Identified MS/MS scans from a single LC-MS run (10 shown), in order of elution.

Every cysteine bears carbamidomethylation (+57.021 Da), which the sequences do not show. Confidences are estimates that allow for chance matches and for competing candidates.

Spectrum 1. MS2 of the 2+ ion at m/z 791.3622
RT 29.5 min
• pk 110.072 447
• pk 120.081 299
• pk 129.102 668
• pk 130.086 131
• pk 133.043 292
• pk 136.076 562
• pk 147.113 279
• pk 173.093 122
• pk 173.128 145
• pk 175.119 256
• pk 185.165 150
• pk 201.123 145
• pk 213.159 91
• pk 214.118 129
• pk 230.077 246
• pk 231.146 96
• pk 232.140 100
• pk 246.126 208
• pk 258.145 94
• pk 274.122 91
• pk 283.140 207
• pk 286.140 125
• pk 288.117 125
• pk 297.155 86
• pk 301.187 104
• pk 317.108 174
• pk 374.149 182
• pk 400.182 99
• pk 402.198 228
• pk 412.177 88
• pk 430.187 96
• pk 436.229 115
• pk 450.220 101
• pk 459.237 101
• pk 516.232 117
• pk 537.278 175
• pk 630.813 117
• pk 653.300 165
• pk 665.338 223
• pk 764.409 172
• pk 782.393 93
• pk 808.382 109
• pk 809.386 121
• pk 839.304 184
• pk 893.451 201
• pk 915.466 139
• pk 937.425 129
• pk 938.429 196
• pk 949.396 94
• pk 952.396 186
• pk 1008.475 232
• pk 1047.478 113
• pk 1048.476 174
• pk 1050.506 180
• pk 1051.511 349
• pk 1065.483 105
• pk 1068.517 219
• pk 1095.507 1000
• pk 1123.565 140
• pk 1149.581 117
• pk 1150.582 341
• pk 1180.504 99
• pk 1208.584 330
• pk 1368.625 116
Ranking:
- GGVCISDEVQTGFGR - 0.90
Formula: C65H104N20O24S
Explained intensity: 31%
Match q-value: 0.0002
Peak assignments:
Imm-F: 120.081
Imm-C(cam): 133.043
y(1): 175.119
b(3): 214.118
y(2): 232.140
b(4): 374.149
y(4): 436.229
y(5): 537.278
y(6): 665.338
y(7): 764.409
y(8): 893.451
y(9): 1008.475
y(10): 1095.507
y(11): 1208.584
y(12): 1368.625

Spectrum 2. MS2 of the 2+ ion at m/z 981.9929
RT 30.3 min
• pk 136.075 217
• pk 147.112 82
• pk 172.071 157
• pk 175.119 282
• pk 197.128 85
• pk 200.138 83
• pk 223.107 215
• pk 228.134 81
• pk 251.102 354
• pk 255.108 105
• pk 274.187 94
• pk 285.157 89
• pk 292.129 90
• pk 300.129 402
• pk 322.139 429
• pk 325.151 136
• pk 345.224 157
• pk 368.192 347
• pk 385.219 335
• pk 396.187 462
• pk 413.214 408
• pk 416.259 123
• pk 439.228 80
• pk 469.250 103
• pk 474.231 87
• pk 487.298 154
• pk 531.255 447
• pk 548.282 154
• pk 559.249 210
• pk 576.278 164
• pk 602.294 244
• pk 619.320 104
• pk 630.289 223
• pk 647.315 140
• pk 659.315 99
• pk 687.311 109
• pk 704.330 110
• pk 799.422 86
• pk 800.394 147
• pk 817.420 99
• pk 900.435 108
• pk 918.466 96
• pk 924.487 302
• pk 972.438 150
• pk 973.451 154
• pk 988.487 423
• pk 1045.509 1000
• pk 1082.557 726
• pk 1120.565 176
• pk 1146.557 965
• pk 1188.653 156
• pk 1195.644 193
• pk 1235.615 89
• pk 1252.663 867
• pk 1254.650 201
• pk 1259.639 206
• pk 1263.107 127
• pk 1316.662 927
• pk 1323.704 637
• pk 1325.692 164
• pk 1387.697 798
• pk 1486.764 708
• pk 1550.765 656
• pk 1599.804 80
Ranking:
- RSPEFSLNGNRQESSVR - 0.90
Formula: C80H131N29O29
Explained intensity: 14%
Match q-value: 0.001
Peak assignments:
y(1): 175.119
y(2): 274.187
b(6)-NH3: 687.311
b(6): 704.330
b(7)-NH3: 800.394
b(7): 817.420
b(9): 988.487
y(10): 1146.557
y(11): 1259.639

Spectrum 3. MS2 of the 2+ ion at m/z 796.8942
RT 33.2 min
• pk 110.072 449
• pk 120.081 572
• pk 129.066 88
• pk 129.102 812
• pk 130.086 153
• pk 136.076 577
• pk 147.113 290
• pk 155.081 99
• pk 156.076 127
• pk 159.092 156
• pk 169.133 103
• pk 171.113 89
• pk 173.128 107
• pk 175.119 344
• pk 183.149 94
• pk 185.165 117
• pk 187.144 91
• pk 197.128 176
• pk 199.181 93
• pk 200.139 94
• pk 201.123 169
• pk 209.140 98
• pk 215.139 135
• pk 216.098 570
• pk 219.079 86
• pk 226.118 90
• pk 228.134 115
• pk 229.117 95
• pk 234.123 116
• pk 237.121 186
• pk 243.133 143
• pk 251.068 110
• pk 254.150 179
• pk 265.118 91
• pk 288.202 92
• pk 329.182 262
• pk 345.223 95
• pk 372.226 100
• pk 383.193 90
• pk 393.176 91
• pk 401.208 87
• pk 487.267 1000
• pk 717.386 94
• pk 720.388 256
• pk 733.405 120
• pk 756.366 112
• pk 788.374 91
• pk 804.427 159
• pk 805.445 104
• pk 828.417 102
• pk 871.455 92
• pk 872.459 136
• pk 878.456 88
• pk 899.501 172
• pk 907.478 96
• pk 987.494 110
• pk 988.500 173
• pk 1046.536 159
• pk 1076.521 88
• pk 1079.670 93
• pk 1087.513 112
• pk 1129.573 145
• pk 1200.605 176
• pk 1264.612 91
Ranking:
- TNLAM[Oxidation]M[Oxidation]TPTLPGWK - 0.90
Formula: C70H113N17O21S2
Explained intensity: 36%
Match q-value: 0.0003
Peak assignments:
y(1)-H2O: 129.102
y(1)-NH3: 130.086
y(1): 147.113
Imm-W: 159.092
b(2): 216.098
b(3): 329.182
b(4)-NH3: 383.193
y(4): 487.267
y(8): 899.501
y(9): 1046.536
y(10)-CH4SO: 1129.573
y(11)-CH4SO: 1200.605
y(11): 1264.612

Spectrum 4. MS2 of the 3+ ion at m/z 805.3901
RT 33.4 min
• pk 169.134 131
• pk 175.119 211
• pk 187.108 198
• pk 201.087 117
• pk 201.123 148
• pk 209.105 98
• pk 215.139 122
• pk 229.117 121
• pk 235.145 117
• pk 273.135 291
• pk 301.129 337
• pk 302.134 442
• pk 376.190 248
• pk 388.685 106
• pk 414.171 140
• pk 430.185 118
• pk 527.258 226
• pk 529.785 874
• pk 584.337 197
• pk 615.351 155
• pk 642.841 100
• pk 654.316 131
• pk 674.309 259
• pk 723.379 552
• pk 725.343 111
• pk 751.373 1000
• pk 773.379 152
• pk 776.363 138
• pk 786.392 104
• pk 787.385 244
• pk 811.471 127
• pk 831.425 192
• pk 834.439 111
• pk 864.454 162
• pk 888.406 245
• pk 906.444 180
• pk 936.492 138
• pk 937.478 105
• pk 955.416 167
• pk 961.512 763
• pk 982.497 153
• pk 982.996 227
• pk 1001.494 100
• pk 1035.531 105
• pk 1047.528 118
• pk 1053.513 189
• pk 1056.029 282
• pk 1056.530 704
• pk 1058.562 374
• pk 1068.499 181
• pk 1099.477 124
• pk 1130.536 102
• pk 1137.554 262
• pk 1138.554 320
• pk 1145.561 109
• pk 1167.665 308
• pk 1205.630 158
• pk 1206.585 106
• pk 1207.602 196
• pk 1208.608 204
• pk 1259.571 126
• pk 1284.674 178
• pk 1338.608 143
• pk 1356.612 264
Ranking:
- LMDDLHTELSSNPPLPGSYTAR - 0.90
Formula: C104H164N28O36S
Explained intensity: 32%
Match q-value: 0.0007
Peak assignments:
y(1): 175.119
y(7)²⁺: 376.190
y(10)²⁺: 529.785
y(6): 654.316
y(7): 751.373
y(15)-NH3²⁺: 786.392
y(8): 864.454
b(8): 955.416
y(9): 961.512
y(10): 1058.562
b(9): 1068.499
b(12)-H2O: 1338.608
b(12): 1356.612

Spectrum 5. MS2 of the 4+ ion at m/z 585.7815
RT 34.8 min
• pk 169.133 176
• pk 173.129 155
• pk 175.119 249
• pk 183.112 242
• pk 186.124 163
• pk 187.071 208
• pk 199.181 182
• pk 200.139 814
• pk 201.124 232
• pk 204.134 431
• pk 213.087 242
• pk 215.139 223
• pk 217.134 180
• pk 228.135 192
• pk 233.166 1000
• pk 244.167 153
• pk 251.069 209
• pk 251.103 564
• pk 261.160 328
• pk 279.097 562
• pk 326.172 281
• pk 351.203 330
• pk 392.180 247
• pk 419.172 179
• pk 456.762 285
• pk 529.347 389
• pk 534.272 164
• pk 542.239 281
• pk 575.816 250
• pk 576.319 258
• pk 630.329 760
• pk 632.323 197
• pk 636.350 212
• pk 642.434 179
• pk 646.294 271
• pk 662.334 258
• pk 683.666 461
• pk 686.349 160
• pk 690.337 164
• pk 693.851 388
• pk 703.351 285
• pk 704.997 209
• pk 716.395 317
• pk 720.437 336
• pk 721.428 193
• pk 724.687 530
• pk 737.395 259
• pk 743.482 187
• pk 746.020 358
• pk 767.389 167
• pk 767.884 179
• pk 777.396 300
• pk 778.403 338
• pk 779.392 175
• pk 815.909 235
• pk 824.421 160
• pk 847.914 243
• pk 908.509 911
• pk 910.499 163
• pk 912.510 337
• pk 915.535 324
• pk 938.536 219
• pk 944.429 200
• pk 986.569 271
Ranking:
- NIM[Oxidation]RDPFAM[Oxidation]RPFFGYNFGK - 0.90
Formula: C108H154N28O27S2
Explained intensity: 17%
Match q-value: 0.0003
Peak assignments:
y(2)-H2O: 186.124
a(2): 200.139
y(2): 204.134
b(2): 228.135
y(3): 351.203
b(5): 646.294
y(11)²⁺: 690.337
y(17)³⁺: 704.997
y(14)-CH4SO²⁺: 815.909
y(14)²⁺: 847.914
b(8)-NH3: 944.429

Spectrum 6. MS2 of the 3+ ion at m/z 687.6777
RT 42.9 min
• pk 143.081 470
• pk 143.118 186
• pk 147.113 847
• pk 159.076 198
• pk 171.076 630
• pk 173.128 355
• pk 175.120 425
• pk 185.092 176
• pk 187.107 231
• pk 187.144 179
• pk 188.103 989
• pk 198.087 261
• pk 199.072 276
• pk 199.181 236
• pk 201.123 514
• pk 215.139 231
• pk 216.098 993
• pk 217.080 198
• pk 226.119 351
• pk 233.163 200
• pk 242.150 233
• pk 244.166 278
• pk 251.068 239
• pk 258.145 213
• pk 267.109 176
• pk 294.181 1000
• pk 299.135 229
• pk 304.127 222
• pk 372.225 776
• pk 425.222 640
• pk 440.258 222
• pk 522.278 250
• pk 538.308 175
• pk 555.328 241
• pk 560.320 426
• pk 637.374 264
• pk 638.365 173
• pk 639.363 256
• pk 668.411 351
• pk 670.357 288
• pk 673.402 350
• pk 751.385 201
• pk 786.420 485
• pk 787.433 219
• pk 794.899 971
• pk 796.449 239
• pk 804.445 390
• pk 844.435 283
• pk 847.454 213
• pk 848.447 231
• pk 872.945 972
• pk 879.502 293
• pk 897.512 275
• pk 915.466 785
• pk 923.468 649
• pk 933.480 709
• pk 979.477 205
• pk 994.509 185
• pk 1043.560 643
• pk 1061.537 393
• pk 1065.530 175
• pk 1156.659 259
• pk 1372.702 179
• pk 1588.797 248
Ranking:
- NTTGVSEDTLKEFTIMFK - 0.99
Formula: C91H145N21O31S
Explained intensity: 50%
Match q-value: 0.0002
Peak assignments:
y(1): 147.113
int(TG): 159.076
int(VS): 187.107
int(TL-CO): 187.144
a(2): 188.103
b(2)-H2O: 198.087
b(2)-NH3: 199.072
int(TL): 215.139
b(2): 216.098
int(SE): 217.080
int(KE): 258.145
y(2): 294.181
b(3)-H2O: 299.135
y(3): 425.222
y(8)²⁺: 522.278
y(4): 538.308
y(12)²⁺: 751.385
y(6): 786.420
y(13)²⁺: 794.899
y(14)²⁺: 844.435
y(15)²⁺: 872.945
y(7): 915.466
y(16)²⁺: 923.468
y(8): 1043.560
y(13): 1588.797

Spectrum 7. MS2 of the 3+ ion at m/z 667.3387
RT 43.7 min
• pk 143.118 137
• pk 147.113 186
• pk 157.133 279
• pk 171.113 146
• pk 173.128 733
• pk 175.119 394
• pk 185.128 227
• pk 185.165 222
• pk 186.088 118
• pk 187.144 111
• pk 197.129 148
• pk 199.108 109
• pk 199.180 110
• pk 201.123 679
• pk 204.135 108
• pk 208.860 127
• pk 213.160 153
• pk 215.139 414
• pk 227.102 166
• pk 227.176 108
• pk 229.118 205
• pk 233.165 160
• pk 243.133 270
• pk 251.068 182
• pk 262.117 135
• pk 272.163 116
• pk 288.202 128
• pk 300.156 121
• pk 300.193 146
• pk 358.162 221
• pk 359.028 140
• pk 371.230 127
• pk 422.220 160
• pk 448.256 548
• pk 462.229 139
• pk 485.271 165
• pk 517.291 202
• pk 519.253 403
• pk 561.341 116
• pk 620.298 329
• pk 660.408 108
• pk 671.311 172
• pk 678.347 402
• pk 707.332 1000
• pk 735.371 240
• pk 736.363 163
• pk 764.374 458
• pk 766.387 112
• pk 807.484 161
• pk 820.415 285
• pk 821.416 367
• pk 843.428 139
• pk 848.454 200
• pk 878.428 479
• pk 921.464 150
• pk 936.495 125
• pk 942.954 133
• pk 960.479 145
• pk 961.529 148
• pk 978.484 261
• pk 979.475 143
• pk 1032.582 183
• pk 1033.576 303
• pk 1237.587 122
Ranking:
- SLANVLFGGYGTLSTGTGER - 0.99
Formula: C87H138N24O30
Explained intensity: 34%
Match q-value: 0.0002
Peak assignments:
a(2): 173.128
y(1): 175.119
b(2): 201.123
int(FGG): 262.117
b(3): 272.163
y(4): 462.229
b(5): 485.271
y(5): 519.253
y(6): 620.298
y(7): 707.332
y(8): 820.415
y(9): 921.464
y(10)-H2O: 960.479
y(10): 978.484
y(13)-H2O: 1237.587

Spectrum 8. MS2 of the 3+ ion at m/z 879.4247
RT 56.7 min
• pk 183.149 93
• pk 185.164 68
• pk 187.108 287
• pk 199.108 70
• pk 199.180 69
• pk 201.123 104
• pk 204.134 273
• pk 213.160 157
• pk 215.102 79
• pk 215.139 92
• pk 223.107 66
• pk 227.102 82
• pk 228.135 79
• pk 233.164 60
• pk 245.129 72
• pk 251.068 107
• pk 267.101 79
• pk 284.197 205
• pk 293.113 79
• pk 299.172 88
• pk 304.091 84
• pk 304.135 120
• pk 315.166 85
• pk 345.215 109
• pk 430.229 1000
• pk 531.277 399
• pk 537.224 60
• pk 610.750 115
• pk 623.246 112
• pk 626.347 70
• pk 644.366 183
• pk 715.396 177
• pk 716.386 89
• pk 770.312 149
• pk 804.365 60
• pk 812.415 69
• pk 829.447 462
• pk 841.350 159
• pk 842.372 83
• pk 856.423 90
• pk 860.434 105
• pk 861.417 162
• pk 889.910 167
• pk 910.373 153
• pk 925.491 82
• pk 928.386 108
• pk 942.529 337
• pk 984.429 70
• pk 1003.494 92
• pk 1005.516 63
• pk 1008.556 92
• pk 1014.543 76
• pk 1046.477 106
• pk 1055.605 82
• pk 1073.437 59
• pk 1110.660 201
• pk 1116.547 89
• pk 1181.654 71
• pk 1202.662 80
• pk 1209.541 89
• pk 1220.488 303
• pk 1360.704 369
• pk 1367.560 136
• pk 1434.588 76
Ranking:
- DVPASGM[Oxidation]YFASYEFLLNALTPEGK - 0.90
Formula: C121H178N26O38S
Explained intensity: 49%
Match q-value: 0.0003
Peak assignments:
a(2): 187.108
int(TP): 199.108
y(2): 204.134
b(2): 215.102
int(LT): 215.139
int(PE): 227.102
int(LN): 228.135
int(YE): 293.113
int(LNA): 299.172
y(3)-H2O: 315.166
y(4): 430.229
y(5): 531.277
int(PASGM[Oxidation]Y): 623.246
y(6)-H2O: 626.347
y(6): 644.366
y(7): 715.396
y(8)-NH3: 812.415
y(8): 829.447
y(9)-NH3: 925.491
y(9): 942.529
b(9): 984.429
y(10): 1055.605
y(11): 1202.662
b(13): 1434.588

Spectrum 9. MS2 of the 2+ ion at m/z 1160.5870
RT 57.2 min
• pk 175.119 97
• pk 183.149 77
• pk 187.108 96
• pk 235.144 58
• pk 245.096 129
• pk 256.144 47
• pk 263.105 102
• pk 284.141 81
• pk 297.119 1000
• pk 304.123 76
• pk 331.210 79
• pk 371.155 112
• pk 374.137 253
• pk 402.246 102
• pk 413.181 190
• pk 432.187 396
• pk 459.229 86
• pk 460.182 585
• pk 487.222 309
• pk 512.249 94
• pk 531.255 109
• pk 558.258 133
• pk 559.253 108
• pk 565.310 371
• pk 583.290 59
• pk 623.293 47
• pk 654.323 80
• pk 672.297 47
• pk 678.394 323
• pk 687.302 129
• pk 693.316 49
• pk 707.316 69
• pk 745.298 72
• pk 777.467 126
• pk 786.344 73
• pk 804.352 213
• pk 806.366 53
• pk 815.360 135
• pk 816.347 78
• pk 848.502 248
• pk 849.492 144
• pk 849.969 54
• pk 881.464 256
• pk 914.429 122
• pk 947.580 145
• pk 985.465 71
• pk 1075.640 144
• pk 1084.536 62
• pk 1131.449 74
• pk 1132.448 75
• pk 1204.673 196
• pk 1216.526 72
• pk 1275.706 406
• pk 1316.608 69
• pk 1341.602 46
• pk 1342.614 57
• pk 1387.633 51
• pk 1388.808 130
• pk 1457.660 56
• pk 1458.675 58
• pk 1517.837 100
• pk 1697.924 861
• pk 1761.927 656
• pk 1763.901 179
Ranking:
- [Gln->pyro-Glu]-QGQYVPM[Oxidation]EIAEQVAVIYAGVR - 0.99
Formula: C104H162N26O32S
Explained intensity: 70%
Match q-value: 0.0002
Peak assignments:
y(1): 175.119
int(PM[Oxidation]): 245.096
b(3): 297.119
y(3): 331.210
int(PM[Oxidation]E): 374.137
y(4): 402.246
a(4): 432.187
b(4): 460.182
int(PM[Oxidation]EI): 487.222
a(5): 531.255
int(PM[Oxidation]EIA): 558.258
b(5): 559.253
y(5): 565.310
y(6): 678.394
int(PM[Oxidation]EIAE): 687.302
y(7): 777.467
y(8): 848.502
y(16)²⁺: 881.464
y(9): 947.580
y(10): 1075.640
y(11): 1204.673
y(12): 1275.706
y(13): 1388.808
y(14): 1517.837
y(16)-CH4SO: 1697.924
y(16): 1761.927

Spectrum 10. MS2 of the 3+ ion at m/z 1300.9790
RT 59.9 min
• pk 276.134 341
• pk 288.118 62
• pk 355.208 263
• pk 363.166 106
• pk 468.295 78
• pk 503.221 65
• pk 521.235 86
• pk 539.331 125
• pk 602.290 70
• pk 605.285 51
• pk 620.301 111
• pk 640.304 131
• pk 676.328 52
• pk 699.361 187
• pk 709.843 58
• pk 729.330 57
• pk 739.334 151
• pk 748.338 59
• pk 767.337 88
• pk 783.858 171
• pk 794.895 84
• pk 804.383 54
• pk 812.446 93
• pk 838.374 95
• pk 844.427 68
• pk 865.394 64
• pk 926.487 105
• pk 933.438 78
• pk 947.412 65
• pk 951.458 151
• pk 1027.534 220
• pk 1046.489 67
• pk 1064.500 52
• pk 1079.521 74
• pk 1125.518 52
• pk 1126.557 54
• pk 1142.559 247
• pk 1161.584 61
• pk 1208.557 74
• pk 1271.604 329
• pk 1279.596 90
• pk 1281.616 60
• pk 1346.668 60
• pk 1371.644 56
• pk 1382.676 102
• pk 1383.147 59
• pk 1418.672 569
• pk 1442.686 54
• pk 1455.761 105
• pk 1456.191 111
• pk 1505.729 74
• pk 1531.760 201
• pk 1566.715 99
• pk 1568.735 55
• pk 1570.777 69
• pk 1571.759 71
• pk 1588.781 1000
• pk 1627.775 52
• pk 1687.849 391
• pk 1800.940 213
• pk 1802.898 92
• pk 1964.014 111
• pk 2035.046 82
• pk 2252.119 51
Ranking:
- FQSSAVM[Oxidation]ALQEASEAYLVGLFEDTNLCAIHAKRSK - 0.90
Formula: C170H270N46O55S2
Explained intensity: 22%
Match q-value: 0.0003
Peak assignments:
b(2): 276.134
int(EAS): 288.118
y(6)-NH3²⁺: 355.208
b(3): 363.166
b(5)-H2O: 503.221
b(5): 521.235
b(6)-H2O: 602.290
b(6): 620.301
b(7): 767.337
b(8): 838.374
b(9): 951.458
b(10): 1079.521
b(11): 1208.557
b(12): 1279.596
b(15): 1566.715

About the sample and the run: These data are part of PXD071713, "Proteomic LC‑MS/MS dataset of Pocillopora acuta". Taxonomy: Pocillopora acuta. Conditions of this sample: material: whole larvae (pool of 10); time: stage 4 settler. enzyme=trypsin. Instrument used: Q Exactive HF. Fragmentation used: HCD.